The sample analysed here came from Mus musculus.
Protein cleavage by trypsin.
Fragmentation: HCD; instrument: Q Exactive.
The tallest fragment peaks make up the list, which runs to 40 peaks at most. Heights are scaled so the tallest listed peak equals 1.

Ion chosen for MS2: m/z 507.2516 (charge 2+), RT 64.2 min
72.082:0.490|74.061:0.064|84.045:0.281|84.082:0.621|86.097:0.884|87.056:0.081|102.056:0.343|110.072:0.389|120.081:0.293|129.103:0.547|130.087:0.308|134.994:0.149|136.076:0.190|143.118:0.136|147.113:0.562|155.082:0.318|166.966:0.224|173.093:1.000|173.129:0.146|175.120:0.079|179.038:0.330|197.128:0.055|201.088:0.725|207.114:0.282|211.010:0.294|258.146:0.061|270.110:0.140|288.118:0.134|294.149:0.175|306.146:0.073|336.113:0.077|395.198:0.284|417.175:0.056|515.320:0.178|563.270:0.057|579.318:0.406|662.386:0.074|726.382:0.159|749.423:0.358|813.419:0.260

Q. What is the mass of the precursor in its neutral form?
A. 1012.489 Da [(m/z − 1.00728) × 2].

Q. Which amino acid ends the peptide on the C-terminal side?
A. K = lysine.

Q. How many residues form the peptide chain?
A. 9 residues in total.

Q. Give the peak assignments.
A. {"y1": 147.113, "y2": 294.149, "y3": 395.198, "y5": 579.318, "y6": 726.382, "y7": 813.419, "b2": 201.088, "b3": 288.118, "y1-H2O": 129.103, "y1-NH3": 130.087, "y5-CH4SO": 515.320, "y6-CH4SO": 662.386, "y7-CH4SO": 749.423, "b3-H2O": 270.110, "b4-H2O": 417.175, "a2": 173.093, "int. SFA": 306.146, "imm T": 74.061, "imm E-H2O": 84.045, "imm K-NH3": 84.082, "imm L/I": 86.097, "imm E": 102.056, "imm F": 120.081}

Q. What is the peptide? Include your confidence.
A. AESFALTM[Oxidation]K (prob. 99%)

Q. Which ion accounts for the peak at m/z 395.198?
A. m/z 395.198: y3, the last 3 residues (TMK), charge 1+.

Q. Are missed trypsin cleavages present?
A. Zero.

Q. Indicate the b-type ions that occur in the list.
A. b2 and b3.

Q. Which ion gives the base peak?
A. m/z 173.093 is identified as a2, representing the first 2 residues (AE), charge 1+, minus CO.